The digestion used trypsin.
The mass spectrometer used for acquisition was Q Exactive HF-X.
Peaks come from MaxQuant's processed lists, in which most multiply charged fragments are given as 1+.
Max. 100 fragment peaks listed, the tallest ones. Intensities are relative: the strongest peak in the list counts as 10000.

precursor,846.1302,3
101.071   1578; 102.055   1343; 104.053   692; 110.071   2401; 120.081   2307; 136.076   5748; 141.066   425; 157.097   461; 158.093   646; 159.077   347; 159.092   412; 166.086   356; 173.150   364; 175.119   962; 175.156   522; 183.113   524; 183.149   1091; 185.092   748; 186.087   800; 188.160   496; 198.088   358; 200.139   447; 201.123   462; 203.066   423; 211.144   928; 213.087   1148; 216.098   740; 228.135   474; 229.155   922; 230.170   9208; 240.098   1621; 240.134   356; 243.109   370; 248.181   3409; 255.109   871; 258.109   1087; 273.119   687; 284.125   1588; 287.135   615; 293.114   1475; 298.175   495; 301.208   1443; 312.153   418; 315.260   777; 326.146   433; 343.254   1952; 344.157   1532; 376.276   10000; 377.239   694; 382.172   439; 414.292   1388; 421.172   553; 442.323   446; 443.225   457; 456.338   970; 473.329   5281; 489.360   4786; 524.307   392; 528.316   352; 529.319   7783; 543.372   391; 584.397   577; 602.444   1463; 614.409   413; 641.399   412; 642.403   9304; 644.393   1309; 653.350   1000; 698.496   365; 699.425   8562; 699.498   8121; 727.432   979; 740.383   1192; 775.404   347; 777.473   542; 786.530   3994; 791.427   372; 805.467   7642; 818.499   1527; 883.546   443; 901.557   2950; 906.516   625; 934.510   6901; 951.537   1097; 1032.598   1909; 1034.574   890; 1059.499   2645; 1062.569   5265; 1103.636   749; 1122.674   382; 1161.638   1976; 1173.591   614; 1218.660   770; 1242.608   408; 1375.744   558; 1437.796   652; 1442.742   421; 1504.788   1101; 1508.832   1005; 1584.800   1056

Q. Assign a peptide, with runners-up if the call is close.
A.
1. [+229.1629]-AIDIYEQVGTNAMDSPLLK[+229.1629] (prob. 99%)

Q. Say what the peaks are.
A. y1 376.276; b4 642.403; tag ion 230.170; y4 699.498; b3 529.319; b5 805.467; b6 934.510; imm Y 136.076; b7 1062.569; y2 489.360; y5 786.530; y6 901.557; b8 1161.638; y7 1032.598; int. EQ-18 240.098; imm Q 101.071; int. GTNA 344.157; int. YE 293.114; y3 602.444; b1 301.208; b2 414.292; imm E 102.055; b12 1504.788; int. PL-28 183.149; int. EQ 258.109; int. PL 211.144; a7 1034.574; int. GTN-18 255.109; int. NA 186.087; b9 1218.660; y8 1103.636; int. SP 185.092; int. TN 216.098; imm M 104.053; int. GTN 273.119; int. NA-28 158.093; a6 906.516; int. TNA 287.135; y11 1375.744; int. YEQ 421.172; a5 777.473; int. SPL 298.175; int. QV 228.135; int. VG 157.097; int. QV-28 200.139; y6-18 883.546; int. GT-18 141.066; int. DS 203.066; a4 614.409; int. TN-18 198.088; int. GT 159.077